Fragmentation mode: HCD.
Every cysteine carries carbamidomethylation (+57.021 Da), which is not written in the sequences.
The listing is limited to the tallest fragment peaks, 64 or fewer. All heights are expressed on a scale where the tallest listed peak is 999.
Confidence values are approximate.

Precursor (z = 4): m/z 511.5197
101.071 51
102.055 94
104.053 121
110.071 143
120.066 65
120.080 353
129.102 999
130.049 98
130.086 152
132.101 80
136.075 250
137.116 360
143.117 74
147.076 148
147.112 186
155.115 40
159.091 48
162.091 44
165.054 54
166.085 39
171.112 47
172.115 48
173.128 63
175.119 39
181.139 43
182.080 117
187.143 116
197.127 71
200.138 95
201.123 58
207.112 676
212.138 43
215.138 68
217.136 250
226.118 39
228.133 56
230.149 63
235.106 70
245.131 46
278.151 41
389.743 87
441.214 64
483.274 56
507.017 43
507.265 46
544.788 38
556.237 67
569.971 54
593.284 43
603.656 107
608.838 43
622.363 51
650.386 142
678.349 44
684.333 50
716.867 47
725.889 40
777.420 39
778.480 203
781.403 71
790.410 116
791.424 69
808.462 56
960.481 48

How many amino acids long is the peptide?
The peptide has 16 residues.

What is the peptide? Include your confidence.
SFTKEAYKKYIKDYMK
Reliability: near certain

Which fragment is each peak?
{"y1": 147.112, "y2": 278.151, "y3": 441.214, "y4": 556.237, "y5": 684.333, "y7": 960.481, "y8++": 544.788, "y9++": 608.838, "y11++": 725.889, "y12++": 790.410, "y13+++": 569.971, "y14+++": 603.656, "b2": 235.106, "b5": 593.284, "y1-H2O": 129.102, "y1-NH3": 130.086, "y12-H2O++": 781.403, "a2": 207.112, "precursor-H2O++++": 507.017, "precursor-NH3++++": 507.265, "imm E": 102.055, "imm M": 104.053, "imm F": 120.080, "imm Y": 136.075}